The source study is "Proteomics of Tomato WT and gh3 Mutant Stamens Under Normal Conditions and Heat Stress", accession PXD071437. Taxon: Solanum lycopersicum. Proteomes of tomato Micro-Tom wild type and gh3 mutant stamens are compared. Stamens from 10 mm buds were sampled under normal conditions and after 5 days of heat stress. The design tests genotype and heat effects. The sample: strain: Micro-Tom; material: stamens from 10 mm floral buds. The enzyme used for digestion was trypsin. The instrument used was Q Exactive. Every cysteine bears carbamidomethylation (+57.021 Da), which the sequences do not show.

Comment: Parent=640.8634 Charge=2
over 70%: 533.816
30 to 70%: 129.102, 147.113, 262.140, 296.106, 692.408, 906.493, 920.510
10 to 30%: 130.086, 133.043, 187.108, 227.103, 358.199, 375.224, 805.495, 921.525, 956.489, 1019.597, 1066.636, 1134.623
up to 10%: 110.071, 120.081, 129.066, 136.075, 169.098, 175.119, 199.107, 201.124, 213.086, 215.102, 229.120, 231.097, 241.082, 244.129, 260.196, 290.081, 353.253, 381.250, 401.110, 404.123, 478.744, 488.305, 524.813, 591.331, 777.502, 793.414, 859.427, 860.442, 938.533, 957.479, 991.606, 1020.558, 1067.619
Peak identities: y1 147.113, y2 262.140, y3 375.224, y4 488.305, y9 1066.636, y9^2 533.816, y10^2 591.331, b2 215.102, b7 793.414, b8 906.493, b9 1019.597, b10 1134.623, y1-18 129.102, y1-17 130.086, y2-18 244.129, y3-17 358.199, y9-18^2 524.813, a2 187.108, int. PE-28 199.107, int. ID-28 201.124, int. DP 213.086, int. PE 227.103, int. ID 229.120, int. PERPVL 692.408
Likeliest peptide: VDPERPVLIDK
Posterior probability: 0.99
Formula: C57H97N15O18
Calculated mass: 1279.7136 Da
Precursor error: -1.1 ppm
Matched intensity: 62%
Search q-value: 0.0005
Protein's organism: Solanum lycopersicum
Measured neutral mass: 1279.712 Da
Residues whose order the peaks leave open: P3-V7